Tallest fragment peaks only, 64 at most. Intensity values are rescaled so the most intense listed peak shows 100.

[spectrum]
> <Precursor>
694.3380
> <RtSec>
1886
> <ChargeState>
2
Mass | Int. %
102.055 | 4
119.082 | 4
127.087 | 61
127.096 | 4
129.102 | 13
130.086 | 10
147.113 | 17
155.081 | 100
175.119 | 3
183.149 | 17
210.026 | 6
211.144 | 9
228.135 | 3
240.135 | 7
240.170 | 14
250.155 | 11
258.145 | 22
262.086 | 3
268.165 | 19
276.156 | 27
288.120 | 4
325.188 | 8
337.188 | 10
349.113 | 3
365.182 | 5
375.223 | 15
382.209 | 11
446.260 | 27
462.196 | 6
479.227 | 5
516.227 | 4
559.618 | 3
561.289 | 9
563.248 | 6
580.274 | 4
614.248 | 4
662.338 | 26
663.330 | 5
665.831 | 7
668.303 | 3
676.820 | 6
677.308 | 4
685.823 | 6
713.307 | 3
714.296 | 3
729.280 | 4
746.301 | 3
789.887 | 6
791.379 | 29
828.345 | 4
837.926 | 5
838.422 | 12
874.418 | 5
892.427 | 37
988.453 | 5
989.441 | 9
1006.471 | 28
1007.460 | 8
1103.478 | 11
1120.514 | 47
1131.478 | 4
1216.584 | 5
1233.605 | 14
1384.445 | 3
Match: no confident match
Precursor neutral mass: 1386.661 Da

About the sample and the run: Digestion of the proteins employed trypsin.